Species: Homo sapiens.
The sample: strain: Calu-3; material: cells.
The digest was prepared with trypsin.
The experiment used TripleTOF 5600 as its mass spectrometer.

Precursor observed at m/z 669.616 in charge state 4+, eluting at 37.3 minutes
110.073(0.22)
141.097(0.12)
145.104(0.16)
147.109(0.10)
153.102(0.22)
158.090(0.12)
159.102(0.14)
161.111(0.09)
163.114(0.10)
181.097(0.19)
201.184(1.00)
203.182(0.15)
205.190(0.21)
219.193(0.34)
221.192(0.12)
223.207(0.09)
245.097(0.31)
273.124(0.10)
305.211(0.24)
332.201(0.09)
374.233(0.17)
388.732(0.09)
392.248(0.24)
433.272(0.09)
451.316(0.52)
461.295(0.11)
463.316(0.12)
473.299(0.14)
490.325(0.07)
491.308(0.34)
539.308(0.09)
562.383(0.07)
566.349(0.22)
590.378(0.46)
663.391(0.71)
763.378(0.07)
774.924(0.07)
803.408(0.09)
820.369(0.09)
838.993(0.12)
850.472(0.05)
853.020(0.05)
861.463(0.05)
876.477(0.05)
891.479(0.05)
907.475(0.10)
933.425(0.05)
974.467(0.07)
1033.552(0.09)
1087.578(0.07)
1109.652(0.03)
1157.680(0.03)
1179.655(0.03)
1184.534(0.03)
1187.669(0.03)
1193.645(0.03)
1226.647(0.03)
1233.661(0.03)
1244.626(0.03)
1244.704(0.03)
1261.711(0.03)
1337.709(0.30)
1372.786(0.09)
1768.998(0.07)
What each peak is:
451.316: y_1 +K[+304.2054]
566.349: y_2 +D
663.391: y_3 +P
332.201: y_3++
907.475: y_5 +PM[+15.9949]
392.248: b_1 +[+304.2054]-S
491.308: b_2 +V
590.378: b_3 +V
1187.669: b_8
1244.704: b_9 +G
1768.998: b_14
861.463: y_13-NH3++
473.299: b_2-H2O
876.477: b_14-NH3++
463.316: a_2
562.383: a_3
110.073: imm. H
305.211: intact tag
Peptide matches:
* [+304.2054]-SVVLM[+15.9949]SHLGRPDGVPM[+15.9949]PDK[+304.2054] - 98%
Modified residues: an iTRAQ 8-plex tag on the N-terminus, oxidation on M5, oxidation on M16 and an iTRAQ 8-plex tag on K19
Elemental formula: C102[13C]14H195N31[15N]2O34S2
Bonds covered: 9 of 18
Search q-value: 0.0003
From protein: Phosphoglycerate kinase 1 (PGK1, P00558)
Measured neutral mass: 2674.435 Da
Order taken from the database: L4-L8, R10-V14, P15-M16